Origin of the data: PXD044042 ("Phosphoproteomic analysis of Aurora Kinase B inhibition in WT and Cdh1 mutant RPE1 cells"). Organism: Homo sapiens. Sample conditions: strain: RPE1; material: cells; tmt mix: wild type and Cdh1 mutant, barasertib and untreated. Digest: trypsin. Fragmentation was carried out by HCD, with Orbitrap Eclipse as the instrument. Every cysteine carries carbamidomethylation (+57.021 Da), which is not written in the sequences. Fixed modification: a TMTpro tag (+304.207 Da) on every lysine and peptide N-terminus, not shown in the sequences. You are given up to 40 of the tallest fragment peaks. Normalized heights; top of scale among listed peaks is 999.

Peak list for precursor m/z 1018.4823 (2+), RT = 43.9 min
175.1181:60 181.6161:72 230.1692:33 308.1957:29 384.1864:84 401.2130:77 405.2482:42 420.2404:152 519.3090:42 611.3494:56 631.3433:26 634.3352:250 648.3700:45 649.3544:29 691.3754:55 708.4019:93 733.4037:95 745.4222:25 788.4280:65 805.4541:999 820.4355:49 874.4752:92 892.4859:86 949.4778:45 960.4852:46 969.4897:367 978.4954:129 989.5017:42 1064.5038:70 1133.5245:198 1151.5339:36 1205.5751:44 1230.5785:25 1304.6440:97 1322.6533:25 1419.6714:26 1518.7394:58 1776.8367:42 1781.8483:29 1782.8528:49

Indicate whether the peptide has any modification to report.
Yes, this peptide carries phosphorylation on S8.

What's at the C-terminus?
R, that is, arginine.

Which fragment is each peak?
y7 (805.4541); precursor-H3PO4++ (969.4897); b3 (634.3352); b8-H3PO4 (1133.5245); b1 (420.2404); y12-H3PO4 (1304.6440); b4 (733.4037); y6 (708.4019); y8-H3PO4 (874.4752); y3-NH3 (384.1864); y3 (401.2130); b7 (1064.5038); y7-NH3 (788.4280); y1 (175.1181); y14-H3PO4 (1518.7394); y5 (611.3494); y6-NH3 (691.3754); b5 (820.4355); b6 (949.4778); y11-H3PO4 (1205.5751); b2 (519.3090); y9-H3PO4 (989.5017); internal PPPL (405.2482); internal PPL (308.1957); y13-H3PO4 (1419.6714); internal PPPLPE (631.3433); b9-H3PO4 (1230.5785)

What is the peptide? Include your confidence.
1. DVDVSEDS(+79.97)PPPLPER [near certain]

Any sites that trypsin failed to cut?
No missed cleavages.

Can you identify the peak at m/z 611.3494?
For m/z 611.3494, the assignment is y5: the last 5 residues (PLPER), charge 1+.

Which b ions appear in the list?
b1, b2, b3, b4, b5, b6 and b7.

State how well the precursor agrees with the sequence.
With a calculated m/z of 1018.4809, the error comes to +1.4 ppm.